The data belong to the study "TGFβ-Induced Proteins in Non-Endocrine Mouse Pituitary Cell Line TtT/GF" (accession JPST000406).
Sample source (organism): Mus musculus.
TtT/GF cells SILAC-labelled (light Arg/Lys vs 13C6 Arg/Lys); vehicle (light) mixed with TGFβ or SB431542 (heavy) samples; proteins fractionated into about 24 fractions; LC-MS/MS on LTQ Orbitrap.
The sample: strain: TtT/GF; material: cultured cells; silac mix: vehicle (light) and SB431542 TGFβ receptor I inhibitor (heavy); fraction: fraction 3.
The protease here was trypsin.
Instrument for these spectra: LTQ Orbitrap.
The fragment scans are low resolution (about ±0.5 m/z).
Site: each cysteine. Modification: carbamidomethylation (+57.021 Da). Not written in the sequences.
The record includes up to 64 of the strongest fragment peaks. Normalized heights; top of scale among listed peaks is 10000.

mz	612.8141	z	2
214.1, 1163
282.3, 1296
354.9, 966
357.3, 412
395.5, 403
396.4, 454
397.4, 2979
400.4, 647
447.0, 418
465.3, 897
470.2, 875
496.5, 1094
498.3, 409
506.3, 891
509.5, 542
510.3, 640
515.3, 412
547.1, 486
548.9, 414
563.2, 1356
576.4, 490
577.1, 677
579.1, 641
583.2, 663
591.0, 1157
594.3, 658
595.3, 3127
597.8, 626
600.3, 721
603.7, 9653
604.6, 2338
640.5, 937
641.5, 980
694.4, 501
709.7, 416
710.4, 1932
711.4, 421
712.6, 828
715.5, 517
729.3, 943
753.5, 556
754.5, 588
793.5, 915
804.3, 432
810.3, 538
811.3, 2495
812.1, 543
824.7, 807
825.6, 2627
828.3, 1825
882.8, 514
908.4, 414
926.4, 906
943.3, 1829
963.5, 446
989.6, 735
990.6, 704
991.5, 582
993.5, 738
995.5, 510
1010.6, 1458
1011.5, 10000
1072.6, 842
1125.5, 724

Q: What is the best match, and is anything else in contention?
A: VNWDTLVDEK(+6.02)
ID confidence: 99%

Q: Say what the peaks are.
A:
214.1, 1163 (b2)
282.3, 1296 (y2)
354.9, 966 (?)
357.3, 412 (?)
395.5, 403 (?)
396.4, 454 (?)
397.4, 2979 (y3)
400.4, 647 (b3)
447.0, 418 (?)
465.3, 897 (?)
470.2, 875 (?)
496.5, 1094 (y4)
498.3, 409 (b4-NH3)
506.3, 891 (y8++)
509.5, 542 (?)
510.3, 640 (?)
515.3, 412 (b4)
547.1, 486 (?)
548.9, 414 (?)
563.2, 1356 (y9++)
576.4, 490 (?)
577.1, 677 (?)
579.1, 641 (?)
583.2, 663 (?)
591.0, 1157 (?)
594.3, 658 (?)
595.3, 3127 (?)
597.8, 626 (?)
600.3, 721 (?)
603.7, 9653 (p-H2O++)
604.6, 2338 (?)
640.5, 937 (?)
641.5, 980 (?)
694.4, 501 (?)
709.7, 416 (?)
710.4, 1932 (y6)
711.4, 421 (?)
712.6, 828 (?)
715.5, 517 (?)
729.3, 943 (b6)
753.5, 556 (?)
754.5, 588 (?)
793.5, 915 (?)
804.3, 432 (?)
810.3, 538 (b7-H2O)
811.3, 2495 (b7-NH3)
812.1, 543 (?)
824.7, 807 (?)
825.6, 2627 (y7)
828.3, 1825 (b7)
882.8, 514 (?)
908.4, 414 (?)
926.4, 906 (b8-NH3)
943.3, 1829 (b8)
963.5, 446 (?)
989.6, 735 (?)
990.6, 704 (?)
991.5, 582 (?)
993.5, 738 (y8-H2O)
995.5, 510 (?)
1010.6, 1458 (?)
1011.5, 10000 (y8)
1072.6, 842 (b9)
1125.5, 724 (y9)

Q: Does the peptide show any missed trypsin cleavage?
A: Zero.

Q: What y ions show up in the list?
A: y2, y3, y4, y6, y7, y8 and y9.